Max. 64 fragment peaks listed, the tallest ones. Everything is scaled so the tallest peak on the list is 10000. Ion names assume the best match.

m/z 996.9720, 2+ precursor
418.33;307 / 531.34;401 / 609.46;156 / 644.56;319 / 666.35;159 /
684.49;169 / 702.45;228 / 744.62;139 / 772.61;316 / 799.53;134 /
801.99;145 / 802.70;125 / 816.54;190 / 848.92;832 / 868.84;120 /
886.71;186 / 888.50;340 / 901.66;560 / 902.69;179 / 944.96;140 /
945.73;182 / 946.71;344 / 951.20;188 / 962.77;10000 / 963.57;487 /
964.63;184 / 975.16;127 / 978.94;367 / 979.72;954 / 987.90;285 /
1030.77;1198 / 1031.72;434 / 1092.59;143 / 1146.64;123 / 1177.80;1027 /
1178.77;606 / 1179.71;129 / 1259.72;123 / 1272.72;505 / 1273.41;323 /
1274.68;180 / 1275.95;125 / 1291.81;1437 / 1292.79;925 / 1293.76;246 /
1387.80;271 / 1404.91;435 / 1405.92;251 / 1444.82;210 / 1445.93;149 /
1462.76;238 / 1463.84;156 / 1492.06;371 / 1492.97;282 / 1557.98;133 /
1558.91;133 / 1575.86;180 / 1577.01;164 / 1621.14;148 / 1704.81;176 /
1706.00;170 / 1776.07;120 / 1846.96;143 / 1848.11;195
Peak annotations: 418.33 y4; 531.34 y5 +L; 644.56 y6 +I; 772.61 y7 +Q; 901.66 y8 +E; 1030.77 y9 +E; 1177.80 y10 +F; 1291.81 y11 +N; 1404.91 y12 +L; 1492.06 y13 +S; 702.45 b6; 963.57 b8 +NF; 1092.59 b9 +E; 1462.76 b12 +EQI; 1575.86 b13 +L; 1846.96 b16 +EAA; 1387.80 y12-NH3; 1444.82 b12-H2O; 902.69 y8 iso1; 964.63 b8 iso1; 1031.72 y9 iso1; 1178.77 y10 iso1; 1292.79 y11 iso1; 1405.92 y12 iso1; 1445.93 b12-H2O iso1; 1463.84 b12 iso1; 1492.97 y13 iso1; 1577.01 b13 iso1; 1848.11 b16 iso1
Candidate: [Carbamidomethyl]-EADESLNFEEQILEAAK (very low) / E[Carbamidomethyl]ADESLNFEEQILEAAK (very low) / EAD[Carbamidomethyl]ESLNFEEQILEAAK (very low) / EADE[Carbamidomethyl]SLNFEEQILEAAK (very low)
Neutral mass: 1991.929 Da

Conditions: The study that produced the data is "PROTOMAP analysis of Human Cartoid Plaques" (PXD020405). Organism of origin: Homo sapiens. Sample details: material: carotid atherosclerotic plaque tissue; clinical group: carotid atherosclerosis; method: SDS-PAGE in-gel tryptic digest, label-free LC-MS/MS; fraction: gel band 1. enzyme=trypsin. Ion dissociation was performed by CID. Fragments were measured at unit resolution, so match them within 0.5 m/z.